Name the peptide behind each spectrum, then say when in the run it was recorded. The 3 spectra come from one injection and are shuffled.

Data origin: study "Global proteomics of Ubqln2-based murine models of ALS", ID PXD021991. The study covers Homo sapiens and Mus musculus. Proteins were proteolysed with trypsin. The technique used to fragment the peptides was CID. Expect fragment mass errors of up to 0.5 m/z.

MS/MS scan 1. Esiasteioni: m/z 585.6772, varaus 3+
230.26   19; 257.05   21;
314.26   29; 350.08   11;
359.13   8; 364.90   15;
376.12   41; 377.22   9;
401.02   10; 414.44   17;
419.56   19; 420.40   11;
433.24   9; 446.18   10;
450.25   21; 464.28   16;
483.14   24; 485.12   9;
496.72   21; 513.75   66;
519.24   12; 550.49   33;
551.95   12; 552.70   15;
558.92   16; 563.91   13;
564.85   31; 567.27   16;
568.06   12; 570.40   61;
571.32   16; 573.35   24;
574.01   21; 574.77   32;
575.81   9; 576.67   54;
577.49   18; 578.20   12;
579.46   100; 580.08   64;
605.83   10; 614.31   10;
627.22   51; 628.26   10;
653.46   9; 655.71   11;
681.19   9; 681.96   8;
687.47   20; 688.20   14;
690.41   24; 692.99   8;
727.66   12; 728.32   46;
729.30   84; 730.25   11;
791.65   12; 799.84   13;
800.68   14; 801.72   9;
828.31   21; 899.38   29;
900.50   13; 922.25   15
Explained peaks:
m/z 376.12: y1
m/z 257.05: y2++
m/z 570.40: y3
m/z 627.22: y4
m/z 314.26: y4++
m/z 728.32: y5
m/z 464.28: y7++
m/z 513.75: y8++
m/z 614.31: b4
m/z 729.30: b5
m/z 828.31: b6
m/z 899.38: b7
m/z 450.25: b7++
m/z 564.85: b9++
m/z 690.41: b12++
m/z 359.13: y1-NH3
m/z 483.14: b3-H2O
m/z 579.46: p-H2O+++
m/z 377.22: y1 iso1
m/z 628.26: y4 iso1
m/z 730.25: b5 iso1
m/z 900.50: b7 iso1
Peptide matches: {"(tmt)-ATVLDVAQTGGHK(tmt)": 0.99}
tR = 75.4 min

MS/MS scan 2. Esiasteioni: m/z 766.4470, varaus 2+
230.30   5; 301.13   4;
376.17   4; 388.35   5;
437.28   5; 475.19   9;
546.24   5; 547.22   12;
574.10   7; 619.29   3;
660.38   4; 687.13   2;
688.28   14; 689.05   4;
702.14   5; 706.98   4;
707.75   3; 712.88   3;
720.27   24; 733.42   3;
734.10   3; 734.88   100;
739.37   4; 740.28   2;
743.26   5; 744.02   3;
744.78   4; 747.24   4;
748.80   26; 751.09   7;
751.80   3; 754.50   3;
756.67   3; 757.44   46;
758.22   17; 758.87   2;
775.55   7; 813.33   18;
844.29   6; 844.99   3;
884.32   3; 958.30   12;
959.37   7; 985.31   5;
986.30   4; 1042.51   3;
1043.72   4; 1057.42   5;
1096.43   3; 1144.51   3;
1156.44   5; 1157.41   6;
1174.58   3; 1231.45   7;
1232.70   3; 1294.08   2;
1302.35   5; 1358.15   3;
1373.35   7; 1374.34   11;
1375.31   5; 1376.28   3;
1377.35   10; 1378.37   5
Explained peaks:
m/z 376.17: y1
m/z 547.22: y3
m/z 660.38: y4
m/z 958.30: y7
m/z 1057.42: y8
m/z 1144.51: y9
m/z 1231.45: y10
m/z 301.13: b1
m/z 475.19: b3
m/z 574.10: b4
m/z 688.28: b5
m/z 985.31: b8
m/z 1042.51: b9
m/z 1156.44: b10
m/z 739.37: y5-H2O
m/z 546.24: a4
m/z 959.37: y7 iso1
m/z 986.30: b8 iso1
Peptide matches: {"(tmt)-ASSVNSPLGNK(tmt)": 0.99}
tR = 60.1 min

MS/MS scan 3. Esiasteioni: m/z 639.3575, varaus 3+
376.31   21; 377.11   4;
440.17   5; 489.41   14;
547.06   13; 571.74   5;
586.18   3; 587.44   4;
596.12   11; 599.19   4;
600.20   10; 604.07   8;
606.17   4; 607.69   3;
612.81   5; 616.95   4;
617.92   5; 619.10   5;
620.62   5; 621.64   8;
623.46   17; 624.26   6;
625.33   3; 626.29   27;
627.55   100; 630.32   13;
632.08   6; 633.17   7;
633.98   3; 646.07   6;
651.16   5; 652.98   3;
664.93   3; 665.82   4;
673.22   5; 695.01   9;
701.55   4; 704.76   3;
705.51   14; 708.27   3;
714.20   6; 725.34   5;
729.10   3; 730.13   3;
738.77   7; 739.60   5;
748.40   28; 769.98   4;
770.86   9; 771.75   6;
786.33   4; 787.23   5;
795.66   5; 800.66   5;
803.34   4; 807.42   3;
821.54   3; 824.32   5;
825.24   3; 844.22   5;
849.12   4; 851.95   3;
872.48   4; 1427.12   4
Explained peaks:
m/z 376.31: y1
m/z 489.41: y2
m/z 705.51: y4
m/z 547.06: y8++
m/z 596.12: y9++
m/z 646.07: y10++
m/z 795.66: y13++
m/z 851.95: y14++
m/z 440.17: b4
m/z 626.29: b6
m/z 725.34: b7
m/z 770.86: b15++
Peptide matches: {"VNIIGEVVDQGSTDLK(tmt)": 0.99}
tR = 141.8 min